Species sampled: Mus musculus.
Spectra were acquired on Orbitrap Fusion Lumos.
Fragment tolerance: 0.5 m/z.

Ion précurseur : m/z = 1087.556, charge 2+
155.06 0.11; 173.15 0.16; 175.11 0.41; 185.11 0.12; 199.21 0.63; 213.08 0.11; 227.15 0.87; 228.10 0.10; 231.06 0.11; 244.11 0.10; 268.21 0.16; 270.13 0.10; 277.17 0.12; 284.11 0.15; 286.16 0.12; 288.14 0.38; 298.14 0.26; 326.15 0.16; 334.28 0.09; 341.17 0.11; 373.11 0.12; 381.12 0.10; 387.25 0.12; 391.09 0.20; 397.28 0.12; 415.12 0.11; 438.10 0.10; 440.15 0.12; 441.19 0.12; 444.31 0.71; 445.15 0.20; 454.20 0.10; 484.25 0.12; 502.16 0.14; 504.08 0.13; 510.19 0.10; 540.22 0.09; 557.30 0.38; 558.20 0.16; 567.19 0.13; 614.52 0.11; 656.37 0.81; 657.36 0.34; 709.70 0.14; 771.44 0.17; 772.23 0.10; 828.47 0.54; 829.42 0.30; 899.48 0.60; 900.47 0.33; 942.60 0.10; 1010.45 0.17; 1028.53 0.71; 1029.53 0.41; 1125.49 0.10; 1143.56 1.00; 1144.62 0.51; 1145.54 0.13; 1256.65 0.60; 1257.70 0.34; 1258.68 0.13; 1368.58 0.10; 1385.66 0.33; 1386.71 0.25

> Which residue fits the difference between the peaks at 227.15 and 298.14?
The spacing of 70.99 matches alanine (A), whose residue mass is 71.04.

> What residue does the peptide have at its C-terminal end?
R, that is, arginine.

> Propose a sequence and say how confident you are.
ILATEGGM(+15.99)ELDEAGDVIGVLR [firm, 99%]

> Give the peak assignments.
175.11  y1
199.21  a2
227.15  b2
270.13  a3 or y2-H2O
288.14  y2
298.14  b3
381.12  b4-H2O
387.25  y3
444.31  y4
445.15  y4 M+1
510.19  b5-H2O
540.22  y5-NH3
557.30  y5
558.20  y5 M+1
567.19  b6-H2O
656.37  y6
657.36  y6 M+1
771.44  y7
828.47  y8
829.42  y8 M+1
899.48  y9
900.47  y9 M+1
1028.53  y10
1029.53  y10 M+1
1143.56  y11
1144.62  y11 M+1
1256.65  y12
1257.70  y12 M+1
1385.66  y13
1386.71  y13 M+1

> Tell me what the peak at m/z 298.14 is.
The ion b3 accounts for m/z 298.14: the first 3 residues (ILA), charge 1+.

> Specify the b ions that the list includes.
b2 and b3.